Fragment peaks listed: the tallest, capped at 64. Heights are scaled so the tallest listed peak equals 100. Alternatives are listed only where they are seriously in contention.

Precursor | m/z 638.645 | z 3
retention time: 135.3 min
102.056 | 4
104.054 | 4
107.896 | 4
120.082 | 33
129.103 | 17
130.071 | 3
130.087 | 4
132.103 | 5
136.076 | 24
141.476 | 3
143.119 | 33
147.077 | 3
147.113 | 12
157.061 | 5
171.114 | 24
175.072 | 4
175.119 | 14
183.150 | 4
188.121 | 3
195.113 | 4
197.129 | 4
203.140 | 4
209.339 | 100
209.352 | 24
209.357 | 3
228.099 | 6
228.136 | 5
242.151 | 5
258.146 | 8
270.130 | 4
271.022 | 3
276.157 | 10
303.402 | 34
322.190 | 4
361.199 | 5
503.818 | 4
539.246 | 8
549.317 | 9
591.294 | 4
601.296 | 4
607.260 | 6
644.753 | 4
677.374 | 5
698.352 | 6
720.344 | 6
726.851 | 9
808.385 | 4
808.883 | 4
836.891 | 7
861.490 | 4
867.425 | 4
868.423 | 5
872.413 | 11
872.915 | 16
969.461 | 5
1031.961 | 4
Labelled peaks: 175.12 y(1)+, 322.19 y(2)+, 549.32 y(4)+, 677.37 y(5)+, 726.85 y(11)++, 808.39 y(12)++, 836.89 y(13)++, 872.41 y(14)++, 171.11 b(2)+, 242.15 b(3)+, 591.29 b(6)-H2O+, 143.12 a(2)+, 120.08 immonium F, 136.08 immonium Y, 808.88 y(12)++ isotope, 872.92 y(14)++ isotope
Ranked matches:
#1 GLAGYFYSENLQQVFR and a sodium ion in place of a proton (+21.982 Da), position not fixed by the fragments, probability 90%
Species: Drosophila melanogaster
Observed mass: 1912.913 Da

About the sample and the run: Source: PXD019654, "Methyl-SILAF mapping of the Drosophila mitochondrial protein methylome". Sample origin: Drosophila melanogaster. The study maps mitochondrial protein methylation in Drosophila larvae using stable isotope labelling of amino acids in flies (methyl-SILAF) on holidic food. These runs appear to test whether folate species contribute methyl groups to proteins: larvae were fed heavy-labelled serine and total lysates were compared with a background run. Digestion: trypsin. Which fragmentation method? HCD.